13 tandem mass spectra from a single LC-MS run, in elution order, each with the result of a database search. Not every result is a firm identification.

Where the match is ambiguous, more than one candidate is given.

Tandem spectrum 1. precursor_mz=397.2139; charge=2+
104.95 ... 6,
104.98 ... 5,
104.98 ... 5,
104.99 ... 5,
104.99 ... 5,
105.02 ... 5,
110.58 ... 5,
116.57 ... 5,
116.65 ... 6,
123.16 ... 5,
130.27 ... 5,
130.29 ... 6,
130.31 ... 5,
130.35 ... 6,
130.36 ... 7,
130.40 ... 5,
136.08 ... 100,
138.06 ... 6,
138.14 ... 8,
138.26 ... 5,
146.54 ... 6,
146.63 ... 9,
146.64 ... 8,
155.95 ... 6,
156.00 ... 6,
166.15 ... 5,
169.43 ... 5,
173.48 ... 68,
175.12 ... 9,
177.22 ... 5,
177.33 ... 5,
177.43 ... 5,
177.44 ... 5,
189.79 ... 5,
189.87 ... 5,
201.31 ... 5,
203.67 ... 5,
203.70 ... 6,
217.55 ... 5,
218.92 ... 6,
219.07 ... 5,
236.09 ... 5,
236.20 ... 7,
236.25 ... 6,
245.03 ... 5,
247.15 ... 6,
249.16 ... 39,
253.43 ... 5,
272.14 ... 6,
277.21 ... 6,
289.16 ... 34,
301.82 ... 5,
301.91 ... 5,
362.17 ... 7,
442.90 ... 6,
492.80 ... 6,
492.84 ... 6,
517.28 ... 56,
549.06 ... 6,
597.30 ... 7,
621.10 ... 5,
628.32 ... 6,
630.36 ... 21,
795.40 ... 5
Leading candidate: no peptide assigned
Measured neutral mass: 792.413 Da

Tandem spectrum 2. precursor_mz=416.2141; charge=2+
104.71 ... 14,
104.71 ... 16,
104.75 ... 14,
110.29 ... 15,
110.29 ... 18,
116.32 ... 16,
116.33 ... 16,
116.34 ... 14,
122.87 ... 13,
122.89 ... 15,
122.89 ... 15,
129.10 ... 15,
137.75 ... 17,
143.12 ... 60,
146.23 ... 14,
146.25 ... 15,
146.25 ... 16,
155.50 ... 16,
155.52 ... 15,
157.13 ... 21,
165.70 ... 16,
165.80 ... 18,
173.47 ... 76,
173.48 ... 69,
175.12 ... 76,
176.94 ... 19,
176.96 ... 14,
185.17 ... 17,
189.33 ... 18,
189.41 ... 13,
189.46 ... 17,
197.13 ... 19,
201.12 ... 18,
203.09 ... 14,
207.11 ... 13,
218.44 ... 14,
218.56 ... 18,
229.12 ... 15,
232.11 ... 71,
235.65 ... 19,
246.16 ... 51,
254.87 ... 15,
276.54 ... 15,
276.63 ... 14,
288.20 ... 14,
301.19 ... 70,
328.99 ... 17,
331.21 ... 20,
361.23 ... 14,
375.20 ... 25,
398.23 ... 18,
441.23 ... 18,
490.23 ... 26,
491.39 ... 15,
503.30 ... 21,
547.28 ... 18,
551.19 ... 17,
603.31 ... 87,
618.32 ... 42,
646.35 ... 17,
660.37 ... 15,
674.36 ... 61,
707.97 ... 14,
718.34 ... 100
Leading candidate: LDLDEAR, strong
Source protein: Aspartyl/glutamyl-tRNA(Asn/Gln) amidotransferase subunit C (gatC, Q72DX0)
Protein positions: 17-23
Measured neutral mass: 830.414 Da
What each peak is:
175.12 → y_1
201.12 → a_2
229.12 → b_2
246.16 → y_2
375.20 → y_3
490.23 → y_4
603.31 → y_5
718.34 → y_6

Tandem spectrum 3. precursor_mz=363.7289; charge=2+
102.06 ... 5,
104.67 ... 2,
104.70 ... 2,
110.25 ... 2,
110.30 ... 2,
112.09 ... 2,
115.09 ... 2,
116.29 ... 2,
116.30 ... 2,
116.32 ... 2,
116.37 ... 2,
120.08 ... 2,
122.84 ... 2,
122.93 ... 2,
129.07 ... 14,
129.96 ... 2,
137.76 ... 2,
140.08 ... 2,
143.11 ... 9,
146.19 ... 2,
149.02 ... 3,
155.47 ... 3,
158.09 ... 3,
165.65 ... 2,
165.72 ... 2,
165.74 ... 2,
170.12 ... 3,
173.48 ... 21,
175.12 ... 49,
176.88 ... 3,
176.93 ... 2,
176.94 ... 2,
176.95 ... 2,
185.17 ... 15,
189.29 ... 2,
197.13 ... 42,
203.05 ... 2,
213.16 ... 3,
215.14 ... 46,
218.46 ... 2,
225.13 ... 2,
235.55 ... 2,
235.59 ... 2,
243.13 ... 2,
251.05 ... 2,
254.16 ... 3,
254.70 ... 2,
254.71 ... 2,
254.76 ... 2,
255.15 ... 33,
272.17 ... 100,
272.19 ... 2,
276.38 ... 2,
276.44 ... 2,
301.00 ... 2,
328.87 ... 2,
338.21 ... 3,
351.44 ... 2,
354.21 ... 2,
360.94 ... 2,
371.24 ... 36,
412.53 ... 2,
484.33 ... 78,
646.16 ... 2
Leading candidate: no confident match
Measured neutral mass: 725.443 Da

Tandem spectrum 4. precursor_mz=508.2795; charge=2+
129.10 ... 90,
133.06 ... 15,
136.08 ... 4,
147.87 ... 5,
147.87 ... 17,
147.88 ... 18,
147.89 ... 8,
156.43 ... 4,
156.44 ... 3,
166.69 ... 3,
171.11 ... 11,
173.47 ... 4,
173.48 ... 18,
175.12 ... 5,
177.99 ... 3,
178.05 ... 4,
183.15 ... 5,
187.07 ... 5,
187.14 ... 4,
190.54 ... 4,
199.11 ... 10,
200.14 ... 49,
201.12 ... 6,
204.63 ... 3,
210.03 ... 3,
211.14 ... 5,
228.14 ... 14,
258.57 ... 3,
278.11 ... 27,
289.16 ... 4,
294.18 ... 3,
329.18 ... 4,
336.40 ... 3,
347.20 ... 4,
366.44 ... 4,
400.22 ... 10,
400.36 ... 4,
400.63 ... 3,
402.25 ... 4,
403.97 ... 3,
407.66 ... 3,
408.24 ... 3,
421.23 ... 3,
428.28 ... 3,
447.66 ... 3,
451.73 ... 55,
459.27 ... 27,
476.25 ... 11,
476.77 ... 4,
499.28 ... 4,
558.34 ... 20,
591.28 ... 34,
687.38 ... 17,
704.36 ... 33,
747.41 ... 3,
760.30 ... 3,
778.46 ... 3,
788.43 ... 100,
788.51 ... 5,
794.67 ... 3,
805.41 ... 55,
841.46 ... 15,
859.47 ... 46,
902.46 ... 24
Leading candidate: LPTLDETAR, strong
Measured neutral mass: 1014.544 Da
What each peak is:
175.12 → y_1
183.15 → a_2
211.14 → b_2
294.18 → b_3-H2O
347.20 → y_3
451.73 → y_8++
476.25 → y_4
591.28 → y_5
704.36 → y_6
805.41 → y_7
902.46 → y_8

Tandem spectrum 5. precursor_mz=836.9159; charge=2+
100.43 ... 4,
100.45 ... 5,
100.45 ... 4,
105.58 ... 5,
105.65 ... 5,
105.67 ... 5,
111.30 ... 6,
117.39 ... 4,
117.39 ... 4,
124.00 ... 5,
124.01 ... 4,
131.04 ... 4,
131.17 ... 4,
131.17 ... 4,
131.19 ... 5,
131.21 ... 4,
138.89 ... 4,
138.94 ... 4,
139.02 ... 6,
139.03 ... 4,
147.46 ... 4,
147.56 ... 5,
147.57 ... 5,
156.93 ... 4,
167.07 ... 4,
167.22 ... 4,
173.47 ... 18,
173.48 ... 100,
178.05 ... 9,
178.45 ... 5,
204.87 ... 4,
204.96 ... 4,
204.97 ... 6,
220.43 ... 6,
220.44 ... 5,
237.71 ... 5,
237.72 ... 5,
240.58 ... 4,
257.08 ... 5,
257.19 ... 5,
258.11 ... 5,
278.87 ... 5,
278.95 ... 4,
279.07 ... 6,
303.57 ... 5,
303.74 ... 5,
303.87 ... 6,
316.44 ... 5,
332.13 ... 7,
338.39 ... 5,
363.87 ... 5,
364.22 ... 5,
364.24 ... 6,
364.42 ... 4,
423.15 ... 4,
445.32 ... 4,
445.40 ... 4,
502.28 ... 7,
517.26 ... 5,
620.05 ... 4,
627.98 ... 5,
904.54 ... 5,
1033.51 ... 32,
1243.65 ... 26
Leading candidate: ATAGEPLPVYGDGGNVR, weak
Measured neutral mass: 1671.817 Da
What each peak is:
502.28 → y_5
517.26 → y_10++
1033.51 → y_10
1243.65 → y_12

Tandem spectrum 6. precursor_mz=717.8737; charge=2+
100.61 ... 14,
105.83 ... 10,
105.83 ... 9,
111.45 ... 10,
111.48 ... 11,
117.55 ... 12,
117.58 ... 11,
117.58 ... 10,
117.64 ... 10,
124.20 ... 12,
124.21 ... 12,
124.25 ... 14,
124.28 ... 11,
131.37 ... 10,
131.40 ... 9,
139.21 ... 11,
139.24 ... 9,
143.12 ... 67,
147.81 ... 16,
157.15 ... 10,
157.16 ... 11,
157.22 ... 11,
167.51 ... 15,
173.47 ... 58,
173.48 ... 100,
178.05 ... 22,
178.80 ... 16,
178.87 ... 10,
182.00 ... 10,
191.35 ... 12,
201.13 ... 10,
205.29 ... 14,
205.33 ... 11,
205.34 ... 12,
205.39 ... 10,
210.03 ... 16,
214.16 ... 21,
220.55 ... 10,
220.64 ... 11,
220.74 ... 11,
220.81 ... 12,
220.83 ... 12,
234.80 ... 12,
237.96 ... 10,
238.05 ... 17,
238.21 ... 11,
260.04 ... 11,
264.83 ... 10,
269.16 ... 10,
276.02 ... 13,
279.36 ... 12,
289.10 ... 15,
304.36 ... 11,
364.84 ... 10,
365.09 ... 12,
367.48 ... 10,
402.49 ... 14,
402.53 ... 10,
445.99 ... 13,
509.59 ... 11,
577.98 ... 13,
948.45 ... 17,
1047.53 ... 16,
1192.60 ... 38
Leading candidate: not identified
Measured neutral mass: 1433.733 Da

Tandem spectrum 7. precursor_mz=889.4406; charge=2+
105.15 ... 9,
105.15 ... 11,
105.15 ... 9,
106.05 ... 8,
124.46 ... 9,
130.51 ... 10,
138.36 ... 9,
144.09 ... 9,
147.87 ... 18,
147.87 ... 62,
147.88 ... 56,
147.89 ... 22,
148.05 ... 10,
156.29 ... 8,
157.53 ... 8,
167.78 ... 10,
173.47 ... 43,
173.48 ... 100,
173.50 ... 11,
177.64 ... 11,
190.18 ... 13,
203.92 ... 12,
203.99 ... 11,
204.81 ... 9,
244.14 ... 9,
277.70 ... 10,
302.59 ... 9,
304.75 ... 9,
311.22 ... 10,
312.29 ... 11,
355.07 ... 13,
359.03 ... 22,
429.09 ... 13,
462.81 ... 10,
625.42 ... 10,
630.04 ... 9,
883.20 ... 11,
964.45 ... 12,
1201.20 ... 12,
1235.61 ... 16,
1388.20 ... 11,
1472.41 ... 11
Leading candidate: SVEQVSAISAETAQAMR, weak
Measured neutral mass: 1776.867 Da
What each peak is:
964.45 → y_9
1235.61 → y_12

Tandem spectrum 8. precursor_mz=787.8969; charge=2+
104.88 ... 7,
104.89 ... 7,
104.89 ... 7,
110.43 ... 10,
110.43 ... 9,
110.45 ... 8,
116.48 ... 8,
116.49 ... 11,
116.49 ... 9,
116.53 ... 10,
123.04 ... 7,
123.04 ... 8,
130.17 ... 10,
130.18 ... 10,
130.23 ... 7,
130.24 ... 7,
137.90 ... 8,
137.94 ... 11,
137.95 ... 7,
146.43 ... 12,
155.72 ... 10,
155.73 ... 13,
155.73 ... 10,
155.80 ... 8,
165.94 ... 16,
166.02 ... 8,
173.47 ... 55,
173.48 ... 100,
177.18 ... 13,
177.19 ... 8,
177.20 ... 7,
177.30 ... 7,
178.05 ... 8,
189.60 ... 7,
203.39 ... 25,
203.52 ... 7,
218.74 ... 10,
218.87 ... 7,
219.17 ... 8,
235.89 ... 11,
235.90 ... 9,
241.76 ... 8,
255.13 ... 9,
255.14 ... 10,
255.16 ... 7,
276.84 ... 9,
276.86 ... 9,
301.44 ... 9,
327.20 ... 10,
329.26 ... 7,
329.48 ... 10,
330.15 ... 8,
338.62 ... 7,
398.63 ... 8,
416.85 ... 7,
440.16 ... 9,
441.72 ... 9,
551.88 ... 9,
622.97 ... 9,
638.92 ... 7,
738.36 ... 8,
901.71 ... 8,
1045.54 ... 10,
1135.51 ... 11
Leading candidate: VNLIEEEGDKLC(+57.02)R, weak
Measured neutral mass: 1573.779 Da
What each peak is:
327.20 → b_3
738.36 → y_12++
1135.51 → y_9

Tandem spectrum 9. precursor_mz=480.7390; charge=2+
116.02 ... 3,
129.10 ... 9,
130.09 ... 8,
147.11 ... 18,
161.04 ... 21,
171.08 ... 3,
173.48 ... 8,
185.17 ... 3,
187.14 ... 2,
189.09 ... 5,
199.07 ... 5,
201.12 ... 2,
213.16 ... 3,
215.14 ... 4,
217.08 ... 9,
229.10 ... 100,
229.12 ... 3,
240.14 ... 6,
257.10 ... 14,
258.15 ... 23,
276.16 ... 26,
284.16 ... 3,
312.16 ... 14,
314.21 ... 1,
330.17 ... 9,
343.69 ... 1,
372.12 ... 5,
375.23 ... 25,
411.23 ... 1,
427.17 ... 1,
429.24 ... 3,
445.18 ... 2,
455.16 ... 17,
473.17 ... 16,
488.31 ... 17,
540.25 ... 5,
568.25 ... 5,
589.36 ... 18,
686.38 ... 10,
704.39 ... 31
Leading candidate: unknown
Measured neutral mass: 959.463 Da

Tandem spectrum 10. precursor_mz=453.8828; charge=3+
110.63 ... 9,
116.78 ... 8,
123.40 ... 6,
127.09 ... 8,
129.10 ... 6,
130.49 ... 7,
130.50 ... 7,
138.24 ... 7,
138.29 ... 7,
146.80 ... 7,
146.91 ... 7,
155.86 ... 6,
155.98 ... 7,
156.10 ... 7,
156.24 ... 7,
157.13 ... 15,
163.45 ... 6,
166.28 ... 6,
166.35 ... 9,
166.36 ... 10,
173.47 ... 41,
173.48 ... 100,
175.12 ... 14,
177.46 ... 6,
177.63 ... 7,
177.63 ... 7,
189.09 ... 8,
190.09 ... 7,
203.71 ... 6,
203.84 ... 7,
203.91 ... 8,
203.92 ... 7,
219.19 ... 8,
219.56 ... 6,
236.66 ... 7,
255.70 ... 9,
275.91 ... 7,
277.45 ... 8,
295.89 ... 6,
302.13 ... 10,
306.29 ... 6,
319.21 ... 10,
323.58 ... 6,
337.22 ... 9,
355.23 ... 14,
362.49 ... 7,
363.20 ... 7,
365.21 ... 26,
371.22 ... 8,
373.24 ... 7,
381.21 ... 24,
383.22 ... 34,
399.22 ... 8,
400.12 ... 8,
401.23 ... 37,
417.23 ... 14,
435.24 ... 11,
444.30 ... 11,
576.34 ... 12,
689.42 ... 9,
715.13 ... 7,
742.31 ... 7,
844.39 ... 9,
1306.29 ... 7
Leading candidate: not identified
Measured neutral mass: 1358.627 Da

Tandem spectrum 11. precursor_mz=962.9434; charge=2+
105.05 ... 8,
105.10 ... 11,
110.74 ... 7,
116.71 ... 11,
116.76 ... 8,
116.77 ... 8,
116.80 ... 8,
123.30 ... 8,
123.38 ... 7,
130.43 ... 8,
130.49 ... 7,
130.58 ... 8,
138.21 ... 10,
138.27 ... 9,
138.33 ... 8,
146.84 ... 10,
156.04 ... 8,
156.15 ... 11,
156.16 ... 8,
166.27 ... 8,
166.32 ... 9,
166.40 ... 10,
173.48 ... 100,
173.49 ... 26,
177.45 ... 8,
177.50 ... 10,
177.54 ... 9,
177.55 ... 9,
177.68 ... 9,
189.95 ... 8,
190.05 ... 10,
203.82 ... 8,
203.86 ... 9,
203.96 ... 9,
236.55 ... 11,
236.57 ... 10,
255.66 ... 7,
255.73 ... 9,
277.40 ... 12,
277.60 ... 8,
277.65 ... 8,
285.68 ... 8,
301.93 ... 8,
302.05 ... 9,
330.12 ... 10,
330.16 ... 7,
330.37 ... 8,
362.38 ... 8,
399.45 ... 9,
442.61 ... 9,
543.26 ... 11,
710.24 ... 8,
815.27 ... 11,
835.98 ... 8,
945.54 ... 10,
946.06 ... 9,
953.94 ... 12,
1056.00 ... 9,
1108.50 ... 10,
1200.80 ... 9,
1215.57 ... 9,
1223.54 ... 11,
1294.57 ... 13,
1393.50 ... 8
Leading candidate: QGLNFAADVC(+57.02)SDSASLNR, weak
Measured neutral mass: 1923.872 Da
What each peak is:
543.26 → b_5-NH3
953.94 → precursor-H2O++
1108.50 → y_10
1223.54 → y_11
1294.57 → y_12

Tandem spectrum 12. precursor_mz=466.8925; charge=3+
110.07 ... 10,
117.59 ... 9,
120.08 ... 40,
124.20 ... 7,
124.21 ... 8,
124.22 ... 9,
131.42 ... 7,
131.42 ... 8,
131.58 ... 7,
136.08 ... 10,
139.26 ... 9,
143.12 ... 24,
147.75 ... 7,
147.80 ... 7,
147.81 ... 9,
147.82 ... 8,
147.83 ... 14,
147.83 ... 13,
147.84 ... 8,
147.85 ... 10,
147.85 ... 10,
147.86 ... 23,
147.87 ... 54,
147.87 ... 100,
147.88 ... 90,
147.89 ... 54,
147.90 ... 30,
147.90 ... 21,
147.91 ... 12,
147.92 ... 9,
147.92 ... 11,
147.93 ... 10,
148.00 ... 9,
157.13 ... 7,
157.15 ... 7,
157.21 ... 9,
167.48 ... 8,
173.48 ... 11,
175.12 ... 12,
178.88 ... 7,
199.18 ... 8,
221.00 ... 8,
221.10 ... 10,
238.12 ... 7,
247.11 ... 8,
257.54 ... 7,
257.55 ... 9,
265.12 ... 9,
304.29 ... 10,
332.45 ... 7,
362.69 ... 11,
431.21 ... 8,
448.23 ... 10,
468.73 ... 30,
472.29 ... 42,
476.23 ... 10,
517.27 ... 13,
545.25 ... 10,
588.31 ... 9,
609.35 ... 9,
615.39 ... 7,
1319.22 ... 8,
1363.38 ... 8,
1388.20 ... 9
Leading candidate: EYGIPDDHPSLR, moderate
Measured neutral mass: 1397.656 Da
What each peak is:
110.07 → imm H
136.08 → imm Y
175.12 → y_1
265.12 → a_2
362.69 → y_6++
468.73 → y_8++
472.29 → y_4
609.35 → y_5

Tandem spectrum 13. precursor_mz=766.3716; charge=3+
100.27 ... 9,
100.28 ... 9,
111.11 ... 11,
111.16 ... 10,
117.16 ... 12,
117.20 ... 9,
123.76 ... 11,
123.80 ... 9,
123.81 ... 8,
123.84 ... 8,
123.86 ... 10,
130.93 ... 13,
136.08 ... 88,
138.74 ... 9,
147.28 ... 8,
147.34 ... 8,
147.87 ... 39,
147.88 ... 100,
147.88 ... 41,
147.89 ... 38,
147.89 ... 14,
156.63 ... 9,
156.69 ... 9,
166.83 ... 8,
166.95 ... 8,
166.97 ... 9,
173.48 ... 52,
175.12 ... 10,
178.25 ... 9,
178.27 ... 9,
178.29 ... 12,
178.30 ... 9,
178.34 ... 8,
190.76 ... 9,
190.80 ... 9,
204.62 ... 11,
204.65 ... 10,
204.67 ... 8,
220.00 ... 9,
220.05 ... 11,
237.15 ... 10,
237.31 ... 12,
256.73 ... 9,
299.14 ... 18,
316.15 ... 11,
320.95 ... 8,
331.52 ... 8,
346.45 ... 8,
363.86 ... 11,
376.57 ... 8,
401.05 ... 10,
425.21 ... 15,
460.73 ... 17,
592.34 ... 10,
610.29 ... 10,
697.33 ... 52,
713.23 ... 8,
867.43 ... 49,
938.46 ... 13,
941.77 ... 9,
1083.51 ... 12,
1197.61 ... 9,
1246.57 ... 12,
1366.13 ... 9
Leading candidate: unidentified
Measured neutral mass: 2296.093 Da

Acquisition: The sample was obtained from Nitratidesulfovibrio vulgaris str. Hildenborough. The study examines how the sulfonamide antibiotic sulfamethoxazole (SMX) affects the physiology and proteome of the sulfate-reducing bacterium Nitratidesulfovibrio vulgaris Hildenborough, which transforms SMX anaerobically. Triplicate cultures grown on hydrogen plus acetate with sulfate, with or without 100 µM SMX, and SMX cultures grown with lactate and sulfate were harvested in stationary phase for label-free shotgun proteomics. Conditions of this sample: strain: Hildenborough DSM 644; material: whole cell pellet; treatment: no sulfamethoxazole; dose: 0 µM; medium: hydrogen, acetate, sulfate; time: day 31, late stationary phase; extract: tryptic digest of crude extract. Peptides were produced with trypsin as the protease. Instrument used: Orbitrap Fusion. Fragmentation used: HCD.